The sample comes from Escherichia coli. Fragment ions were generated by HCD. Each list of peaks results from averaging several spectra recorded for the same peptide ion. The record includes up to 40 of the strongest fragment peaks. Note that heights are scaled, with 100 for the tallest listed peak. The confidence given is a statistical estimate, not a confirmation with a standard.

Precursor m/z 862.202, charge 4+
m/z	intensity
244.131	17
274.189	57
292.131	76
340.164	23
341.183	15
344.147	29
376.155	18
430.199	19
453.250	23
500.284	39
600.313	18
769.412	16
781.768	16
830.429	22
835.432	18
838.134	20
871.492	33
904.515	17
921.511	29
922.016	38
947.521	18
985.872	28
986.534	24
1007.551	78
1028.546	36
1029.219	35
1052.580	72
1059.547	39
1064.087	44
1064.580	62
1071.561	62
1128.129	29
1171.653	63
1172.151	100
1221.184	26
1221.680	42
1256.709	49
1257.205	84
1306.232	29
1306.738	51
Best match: AGYAEDEVVAVSKLGDIEYREVPVEVKPEVR (prob. 0.90)
Modifications: none; Bond coverage: 12 of 30; From protein: Autonomous glycyl radical cofactor (grcA, P68066)
Peak identities:
244.131	17	n/a
274.189	57	y_2
292.131	76	b_3
340.164	23	n/a
341.183	15	n/a
344.147	29	internal DEV
376.155	18	n/a
430.199	19	n/a
453.250	23	n/a
500.284	39	y_4
600.313	18	n/a
769.412	16	n/a
781.768	16	n/a
830.429	22	n/a
835.432	18	n/a
838.134	20	y_22+++
871.492	33	n/a
904.515	17	n/a
921.511	29	y_15++
922.016	38	y_15++ M+1
947.521	18	n/a
985.872	28	n/a
986.534	24	n/a
1007.551	78	y_17++
1028.546	36	y_27+++
1029.219	35	n/a
1052.580	72	n/a
1059.547	39	n/a
1064.087	44	y_18++
1064.580	62	y_18++ M+1
1071.561	62	n/a
1128.129	29	y_19++
1171.653	63	y_20++
1172.151	100	y_20++ M+1
1221.184	26	y_21++
1221.680	42	y_21++ M+1
1256.709	49	y_22++
1257.205	84	y_22++ M+1
1306.232	29	y_23++
1306.738	51	y_23++ M+1